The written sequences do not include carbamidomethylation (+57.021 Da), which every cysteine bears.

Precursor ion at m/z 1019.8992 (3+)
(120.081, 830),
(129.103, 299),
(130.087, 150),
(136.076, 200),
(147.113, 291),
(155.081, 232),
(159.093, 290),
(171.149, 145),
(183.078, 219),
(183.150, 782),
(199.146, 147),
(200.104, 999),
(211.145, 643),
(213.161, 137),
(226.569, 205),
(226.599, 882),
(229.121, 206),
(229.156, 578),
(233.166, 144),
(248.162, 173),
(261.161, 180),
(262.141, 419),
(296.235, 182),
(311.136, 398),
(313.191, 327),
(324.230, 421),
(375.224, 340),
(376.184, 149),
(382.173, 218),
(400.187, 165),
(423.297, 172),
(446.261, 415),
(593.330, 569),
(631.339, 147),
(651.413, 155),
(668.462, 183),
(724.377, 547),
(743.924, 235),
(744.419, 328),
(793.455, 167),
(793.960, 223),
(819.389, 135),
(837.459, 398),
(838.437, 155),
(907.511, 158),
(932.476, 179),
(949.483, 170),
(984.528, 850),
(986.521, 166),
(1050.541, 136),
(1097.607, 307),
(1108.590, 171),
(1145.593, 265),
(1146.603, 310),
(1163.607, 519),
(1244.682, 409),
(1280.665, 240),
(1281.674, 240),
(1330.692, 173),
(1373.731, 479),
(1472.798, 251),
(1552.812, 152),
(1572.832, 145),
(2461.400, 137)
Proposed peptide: AQLFDFNLTLPIIVVEFLFLMFALDK
Chance of being right: 99%
Molecular formula: C151H229N29O36S | Calculated monoisotopic mass: 3056.6701 Da | Precursor error: +1.9 ppm | Explained intensity: 64% | Backbone bonds with an ion: 17 of 25 | Precursor neutral mass: 3056.676 Da
Explained peaks:
(120.081, 830) "immonium F",
(129.103, 299) "y1-H2O",
(130.087, 150) "y1-NH3",
(136.076, 200) "?",
(147.113, 291) "y1",
(155.081, 232) "?",
(159.093, 290) "?",
(171.149, 145) "VV-CO internal",
(183.078, 219) "b2-NH3",
(183.150, 782) "LP-CO internal",
(199.146, 147) "VV internal",
(200.104, 999) "b2",
(211.145, 643) "LP internal",
(213.161, 137) "IV internal",
(226.569, 205) "?",
(226.599, 882) "?",
(229.121, 206) "VE internal",
(229.156, 578) "?",
(233.166, 144) "LF-CO internal",
(248.162, 173) "?",
(261.161, 180) "LF internal",
(262.141, 419) "y2",
(296.235, 182) "?",
(311.136, 398) "?",
(313.191, 327) "b3",
(324.230, 421) "LPI internal",
(375.224, 340) "y3",
(376.184, 149) "?",
(382.173, 218) "?",
(400.187, 165) "?",
(423.297, 172) "PIIV internal",
(446.261, 415) "y4",
(593.330, 569) "y5",
(631.339, 147) "?",
(651.413, 155) "PIIVVE internal",
(668.462, 183) "?",
(724.377, 547) "y6",
(743.924, 235) "?",
(744.419, 328) "?",
(793.455, 167) "?",
(793.960, 223) "?",
(819.389, 135) "?",
(837.459, 398) "y7",
(838.437, 155) "?",
(907.511, 158) "?",
(932.476, 179) "?",
(949.483, 170) "b8",
(984.528, 850) "y8",
(986.521, 166) "?",
(1050.541, 136) "b9",
(1097.607, 307) "y9",
(1108.590, 171) "?",
(1145.593, 265) "b10-H2O",
(1146.603, 310) "b10-NH3",
(1163.607, 519) "b10",
(1244.682, 409) "y10",
(1280.665, 240) "?",
(1281.674, 240) "?",
(1330.692, 173) "?",
(1373.731, 479) "b12",
(1472.798, 251) "y12",
(1552.812, 152) "?",
(1572.832, 145) "?",
(2461.400, 137) "?"

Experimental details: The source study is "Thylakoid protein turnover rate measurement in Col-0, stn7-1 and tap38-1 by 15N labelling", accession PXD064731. Origin (species): Arabidopsis thaliana. Sample details: strain: Col-0; genotype: wild type; treatment: 15N metabolic labelling. Digest: trypsin. Mass spectrometer Orbitrap Exploris 240, fragmentation HCD.